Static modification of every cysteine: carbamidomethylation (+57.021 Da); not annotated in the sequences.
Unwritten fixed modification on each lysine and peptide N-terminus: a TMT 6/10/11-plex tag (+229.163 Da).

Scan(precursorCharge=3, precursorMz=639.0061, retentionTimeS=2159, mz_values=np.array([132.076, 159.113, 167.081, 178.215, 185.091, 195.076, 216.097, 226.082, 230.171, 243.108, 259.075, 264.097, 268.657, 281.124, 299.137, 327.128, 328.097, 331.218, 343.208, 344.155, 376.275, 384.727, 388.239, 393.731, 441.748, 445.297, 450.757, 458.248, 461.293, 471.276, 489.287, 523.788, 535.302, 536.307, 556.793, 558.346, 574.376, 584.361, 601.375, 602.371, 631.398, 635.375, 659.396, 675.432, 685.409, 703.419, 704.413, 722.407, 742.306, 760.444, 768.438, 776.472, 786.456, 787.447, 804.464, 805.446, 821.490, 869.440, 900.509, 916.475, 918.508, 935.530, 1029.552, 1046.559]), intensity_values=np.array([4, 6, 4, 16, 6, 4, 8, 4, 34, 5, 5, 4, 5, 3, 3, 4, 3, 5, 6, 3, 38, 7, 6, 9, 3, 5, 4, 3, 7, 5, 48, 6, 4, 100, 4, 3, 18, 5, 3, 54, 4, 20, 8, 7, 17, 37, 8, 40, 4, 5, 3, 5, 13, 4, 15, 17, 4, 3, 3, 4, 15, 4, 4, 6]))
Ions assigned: 376.275 is y1 +K, 536.307 is y2 +C, 268.657 is y2^2+, 635.375 is y3 +V, 722.407 is y4 +S, 869.440 is y5 +M[Oxidation], 331.218 is b1 +T, 388.239 is b2 +G, 489.287 is b3 +T, 602.371 is b4 +L, 703.419 is b5 +T, 804.464 is b6 +T, 918.508 is b7 +N, 1046.559 is b8 +Q, 805.446 is y5-CH4SO, 471.276 is b3-H2O, 584.361 is b4-H2O, 685.409 is b5-H2O, 786.456 is b6-H2O, 461.293 is a3, 574.376 is a4, 776.472 is a6, 216.097 is internal TN, 243.108 is internal NQ, 344.155 is internal TNQ, 230.171 is tag ion
Rank 1: TGTLTTNQM[Oxidation]SVCK [high]
Modifications: oxidation on M9; Formula: C73[13C]8H141N19[15N]2O27S2; Calculated mass: 1913.9956 Da; Explained intensity: 74%; Bonds covered: 12 of 12; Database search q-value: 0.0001; Protein's organism: Mus musculus; Measured neutral mass: 1913.996 Da

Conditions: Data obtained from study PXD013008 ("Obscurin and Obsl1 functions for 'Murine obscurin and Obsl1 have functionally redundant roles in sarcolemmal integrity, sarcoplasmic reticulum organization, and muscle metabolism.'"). Source species: Mus musculus. Sample details: run type: fraction series; material: tibialis anterior muscle. Cleaved with trypsin. For these measurements the instrument was LTQ Orbitrap Elite and fragmentation was done by HCD.